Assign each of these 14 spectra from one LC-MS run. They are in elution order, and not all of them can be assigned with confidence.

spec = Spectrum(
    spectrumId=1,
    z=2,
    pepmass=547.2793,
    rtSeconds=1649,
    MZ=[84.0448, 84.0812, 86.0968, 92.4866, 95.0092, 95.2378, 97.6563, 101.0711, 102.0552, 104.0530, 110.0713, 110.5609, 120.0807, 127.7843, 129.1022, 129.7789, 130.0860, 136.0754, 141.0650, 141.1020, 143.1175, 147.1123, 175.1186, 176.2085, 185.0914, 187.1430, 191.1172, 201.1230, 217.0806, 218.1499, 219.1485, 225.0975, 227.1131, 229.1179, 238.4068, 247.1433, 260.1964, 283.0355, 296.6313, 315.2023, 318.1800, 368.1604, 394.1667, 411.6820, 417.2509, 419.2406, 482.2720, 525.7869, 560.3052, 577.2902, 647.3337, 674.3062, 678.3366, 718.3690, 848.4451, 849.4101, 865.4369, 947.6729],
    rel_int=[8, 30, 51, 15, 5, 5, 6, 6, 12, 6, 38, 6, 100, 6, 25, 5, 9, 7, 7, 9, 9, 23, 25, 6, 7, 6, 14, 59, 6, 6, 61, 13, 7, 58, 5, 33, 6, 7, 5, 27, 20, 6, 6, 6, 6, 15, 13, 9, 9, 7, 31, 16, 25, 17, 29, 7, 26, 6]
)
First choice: VEFASSGTPAK (0.99)
Matched peaks: imm E-H2O (84.0448) | imm K-NH3 (84.0812) | imm E (102.0552) | imm F (120.0807) | y1-H2O (129.1022) | y1-NH3 (130.0860) | y1 (147.1123) | a2 (201.1230) | y2 (218.1499) | b2 (229.1179) | y3 (315.2023) | y6 (560.3052) | y7 (647.3337) | y8 (718.3690) | y9 (865.4369)
Probably mixed in: FVAVTSSNAAK, 2+, precursor 547.80. Ions: b2 (247.1433) | b3 (318.1800) | b4 (417.2509) | y6 (577.2902) | y7 (678.3366) | y9 (848.4451)

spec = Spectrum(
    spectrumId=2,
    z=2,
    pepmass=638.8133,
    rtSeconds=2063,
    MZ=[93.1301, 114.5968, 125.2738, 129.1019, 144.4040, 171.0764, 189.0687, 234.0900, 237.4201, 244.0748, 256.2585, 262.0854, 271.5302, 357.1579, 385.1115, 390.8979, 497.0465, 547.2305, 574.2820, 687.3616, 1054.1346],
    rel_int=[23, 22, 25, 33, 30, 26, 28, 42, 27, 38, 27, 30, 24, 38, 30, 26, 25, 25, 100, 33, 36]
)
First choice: C(cam)TITNLPENSK (0.90)
Matched peaks: y1-H2O (129.1019) | a2 (234.0900) | b2-H2O (244.0748) | b2 (262.0854) | b3-H2O (357.1579) | y5 (574.2820) | y6 (687.3616)

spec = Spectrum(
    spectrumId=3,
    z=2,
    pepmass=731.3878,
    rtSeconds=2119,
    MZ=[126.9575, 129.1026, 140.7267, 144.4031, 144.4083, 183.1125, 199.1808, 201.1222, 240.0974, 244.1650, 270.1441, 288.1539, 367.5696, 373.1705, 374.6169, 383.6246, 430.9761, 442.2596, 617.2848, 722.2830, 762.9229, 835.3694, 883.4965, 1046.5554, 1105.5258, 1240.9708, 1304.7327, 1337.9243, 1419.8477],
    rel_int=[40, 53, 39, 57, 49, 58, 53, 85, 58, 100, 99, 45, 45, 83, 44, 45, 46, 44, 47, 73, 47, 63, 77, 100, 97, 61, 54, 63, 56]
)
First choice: STVQYASRPDLPK (0.90)
Matched peaks: y1-H2O (129.1026) | y2 (244.1650) | b3-H2O (270.1441) | b3 (288.1539) | y8 (883.4965) | y9 (1046.5554) | b10 (1105.5258)

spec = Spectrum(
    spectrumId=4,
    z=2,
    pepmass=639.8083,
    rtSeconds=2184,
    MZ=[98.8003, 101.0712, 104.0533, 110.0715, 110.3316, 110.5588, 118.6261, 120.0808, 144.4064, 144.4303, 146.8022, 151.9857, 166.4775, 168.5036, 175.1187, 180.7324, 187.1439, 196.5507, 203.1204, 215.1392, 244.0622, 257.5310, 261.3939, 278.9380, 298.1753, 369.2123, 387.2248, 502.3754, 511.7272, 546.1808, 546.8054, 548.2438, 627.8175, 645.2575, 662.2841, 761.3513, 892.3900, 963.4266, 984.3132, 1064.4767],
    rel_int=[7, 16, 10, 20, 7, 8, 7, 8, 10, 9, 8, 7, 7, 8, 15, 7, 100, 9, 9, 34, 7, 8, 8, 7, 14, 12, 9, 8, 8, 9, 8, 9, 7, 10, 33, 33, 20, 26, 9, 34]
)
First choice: TITAMVNSNGDR (0.99)
Matched peaks: imm M (104.0533) | y1 (175.1187) | a2 (187.1439) | b2 (215.1392) | b3-H2O (298.1753) | b4-H2O (369.2123) | b4 (387.2248) | y5 (548.2438) | y6-NH3 (645.2575) | y6 (662.2841) | y7 (761.3513) | y8 (892.3900) | y9 (963.4266) | y10 (1064.4767)

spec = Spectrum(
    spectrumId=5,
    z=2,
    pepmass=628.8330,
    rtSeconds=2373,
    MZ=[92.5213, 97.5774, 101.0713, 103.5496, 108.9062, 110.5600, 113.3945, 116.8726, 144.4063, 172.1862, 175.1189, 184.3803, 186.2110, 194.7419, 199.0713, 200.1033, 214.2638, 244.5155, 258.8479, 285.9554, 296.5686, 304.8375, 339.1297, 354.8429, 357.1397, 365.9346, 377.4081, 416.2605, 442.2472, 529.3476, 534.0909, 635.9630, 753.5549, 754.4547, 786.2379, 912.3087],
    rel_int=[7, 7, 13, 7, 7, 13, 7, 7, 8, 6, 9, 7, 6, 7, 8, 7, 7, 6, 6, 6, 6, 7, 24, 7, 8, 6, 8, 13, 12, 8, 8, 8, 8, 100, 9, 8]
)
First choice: ESGTQPQLQIR (0.90)
Matched peaks: imm Q (101.0713) | y1 (175.1189) | b2-H2O (199.0713) | b4-H2O (357.1397) | y3 (416.2605) | y4 (529.3476) | y6 (754.4547)

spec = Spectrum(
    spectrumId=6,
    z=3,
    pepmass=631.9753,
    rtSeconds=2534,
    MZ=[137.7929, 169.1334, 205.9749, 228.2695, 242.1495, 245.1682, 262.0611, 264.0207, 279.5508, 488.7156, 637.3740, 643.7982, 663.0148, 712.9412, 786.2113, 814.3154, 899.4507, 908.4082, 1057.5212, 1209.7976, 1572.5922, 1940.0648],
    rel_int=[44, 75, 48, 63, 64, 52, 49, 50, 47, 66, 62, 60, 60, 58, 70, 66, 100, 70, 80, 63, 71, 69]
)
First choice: QLGC(cam)GHAISAPTNAHFGR (0.60)
Matched peaks: b2 (242.1495) | y8 (899.4507) | y10 (1057.5212)

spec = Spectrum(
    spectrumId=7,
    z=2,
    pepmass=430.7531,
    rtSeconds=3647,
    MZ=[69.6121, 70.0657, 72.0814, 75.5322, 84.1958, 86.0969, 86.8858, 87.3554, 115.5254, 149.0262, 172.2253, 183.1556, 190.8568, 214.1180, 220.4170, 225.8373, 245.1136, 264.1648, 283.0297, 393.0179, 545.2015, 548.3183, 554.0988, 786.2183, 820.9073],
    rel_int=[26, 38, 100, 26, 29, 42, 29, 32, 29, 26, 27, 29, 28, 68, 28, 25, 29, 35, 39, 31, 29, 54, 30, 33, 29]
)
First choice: VNVPYLR (0.90)
Matched peaks: imm P (70.0657) | imm V (72.0814) | imm L/I (86.0969) | b2 (214.1180) | y4 (548.3183)

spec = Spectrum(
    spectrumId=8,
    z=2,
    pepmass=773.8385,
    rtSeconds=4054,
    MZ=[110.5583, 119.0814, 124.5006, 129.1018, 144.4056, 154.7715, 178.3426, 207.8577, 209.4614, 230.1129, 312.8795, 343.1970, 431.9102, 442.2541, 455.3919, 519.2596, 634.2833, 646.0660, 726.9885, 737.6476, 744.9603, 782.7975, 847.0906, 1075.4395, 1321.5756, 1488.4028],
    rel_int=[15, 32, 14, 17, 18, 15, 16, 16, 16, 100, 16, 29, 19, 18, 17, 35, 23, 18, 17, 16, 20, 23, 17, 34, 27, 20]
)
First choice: TQLEYDYDGPSMK (0.90)
Matched peaks: y1-H2O (129.1018) | b2 (230.1129) | b3 (343.1970) | y5 (519.2596) | y6 (634.2833) | y9 (1075.4395)

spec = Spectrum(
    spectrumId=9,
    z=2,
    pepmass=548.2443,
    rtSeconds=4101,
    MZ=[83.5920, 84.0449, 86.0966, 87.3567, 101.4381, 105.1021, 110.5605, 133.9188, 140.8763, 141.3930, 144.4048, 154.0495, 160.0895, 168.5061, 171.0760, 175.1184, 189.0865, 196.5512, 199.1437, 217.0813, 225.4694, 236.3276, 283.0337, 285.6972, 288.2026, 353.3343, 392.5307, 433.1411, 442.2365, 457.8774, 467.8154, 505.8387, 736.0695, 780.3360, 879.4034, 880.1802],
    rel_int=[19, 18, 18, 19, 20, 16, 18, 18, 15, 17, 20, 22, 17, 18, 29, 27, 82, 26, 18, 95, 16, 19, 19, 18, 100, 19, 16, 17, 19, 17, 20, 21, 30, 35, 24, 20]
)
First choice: SEVDMMDIR (0.99)
Matched peaks: imm E-H2O (84.0449) | imm L/I (86.0966) | y1 (175.1184) | a2 (189.0865) | b2 (217.0813) | y2 (288.2026) | y6 (780.3360) | y7 (879.4034)

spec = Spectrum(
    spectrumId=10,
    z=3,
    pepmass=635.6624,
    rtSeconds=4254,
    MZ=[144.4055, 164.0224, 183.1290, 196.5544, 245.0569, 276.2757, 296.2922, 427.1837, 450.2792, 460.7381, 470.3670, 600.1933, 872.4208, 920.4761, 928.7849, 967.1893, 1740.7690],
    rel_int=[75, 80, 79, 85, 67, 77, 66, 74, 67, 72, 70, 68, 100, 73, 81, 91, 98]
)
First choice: RVQASNSELPEAEIFSK (0.60)
Matched peaks: y8^2 (460.7381) | b8 (872.4208) | y8 (920.4761)

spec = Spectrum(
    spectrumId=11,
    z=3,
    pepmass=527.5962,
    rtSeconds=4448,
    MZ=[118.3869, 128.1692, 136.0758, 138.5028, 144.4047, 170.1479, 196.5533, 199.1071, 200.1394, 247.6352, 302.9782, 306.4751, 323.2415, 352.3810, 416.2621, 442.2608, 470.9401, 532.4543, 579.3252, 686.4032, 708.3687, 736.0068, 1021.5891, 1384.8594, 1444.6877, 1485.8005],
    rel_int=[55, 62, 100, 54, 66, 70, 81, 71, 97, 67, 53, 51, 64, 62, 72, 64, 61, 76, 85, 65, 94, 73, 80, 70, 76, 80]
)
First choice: NLYPEANAEYLQR (0.90)
Matched peaks: imm Y (136.0758) | a2 (200.1394) | y3 (416.2621) | y4 (579.3252) | y5 (708.3687)

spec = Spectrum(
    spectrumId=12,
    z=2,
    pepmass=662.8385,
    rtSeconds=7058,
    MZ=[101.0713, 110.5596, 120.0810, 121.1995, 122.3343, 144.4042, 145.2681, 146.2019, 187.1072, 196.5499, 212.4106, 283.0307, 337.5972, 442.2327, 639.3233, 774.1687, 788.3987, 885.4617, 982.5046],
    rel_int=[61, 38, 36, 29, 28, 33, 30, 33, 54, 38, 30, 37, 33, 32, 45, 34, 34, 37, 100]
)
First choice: DVQPVFGYPFR (0.90)
Matched peaks: imm Q (101.0713) | imm F (120.0810) | a2 (187.1072) | y5 (639.3233) | y7 (885.4617) | y8 (982.5046)

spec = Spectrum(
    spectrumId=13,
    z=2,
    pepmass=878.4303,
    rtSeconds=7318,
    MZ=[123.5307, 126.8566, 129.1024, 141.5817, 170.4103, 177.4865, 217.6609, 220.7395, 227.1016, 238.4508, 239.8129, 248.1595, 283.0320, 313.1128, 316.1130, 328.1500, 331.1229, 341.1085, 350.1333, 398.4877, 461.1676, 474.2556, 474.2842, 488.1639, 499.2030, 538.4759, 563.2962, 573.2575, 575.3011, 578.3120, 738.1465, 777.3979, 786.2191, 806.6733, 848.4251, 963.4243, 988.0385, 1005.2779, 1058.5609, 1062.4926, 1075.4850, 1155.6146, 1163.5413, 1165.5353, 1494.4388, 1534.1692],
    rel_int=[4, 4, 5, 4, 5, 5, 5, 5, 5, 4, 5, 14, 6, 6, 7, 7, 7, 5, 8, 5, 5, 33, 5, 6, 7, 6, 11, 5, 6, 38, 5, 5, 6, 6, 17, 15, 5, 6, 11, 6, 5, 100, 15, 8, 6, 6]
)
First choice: GDEEGIPPIAVDMSGLR (0.90)
Matched peaks: internal EEG (316.1130) | b5 (488.1639) | y5 (563.2962) | y11^2 (578.3120) | y7 (777.3979) | y8 (848.4251) | y10 (1058.5609) | y11 (1155.6146)

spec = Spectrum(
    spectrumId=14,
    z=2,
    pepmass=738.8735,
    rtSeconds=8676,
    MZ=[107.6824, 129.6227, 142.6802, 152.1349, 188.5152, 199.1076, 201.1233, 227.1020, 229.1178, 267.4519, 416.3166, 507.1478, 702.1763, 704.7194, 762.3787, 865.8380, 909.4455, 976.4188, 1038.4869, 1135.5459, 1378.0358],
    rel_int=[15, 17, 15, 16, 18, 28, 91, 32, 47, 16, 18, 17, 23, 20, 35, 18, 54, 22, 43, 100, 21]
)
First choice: DILPEFMEEVVR (0.90)
Matched peaks: internal PE-CO (199.1076) | a2 (201.1233) | internal PE (227.1020) | b2 (229.1178) | y6 (762.3787) | y7 (909.4455) | y8 (1038.4869) | y9 (1135.5459)

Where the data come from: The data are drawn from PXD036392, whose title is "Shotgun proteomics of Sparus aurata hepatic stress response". Sample species: Sparus aurata. Sample conditions: material: liver; trial: hypoxia; time: 48 h. The protease here was trypsin. Run on Q Exactive.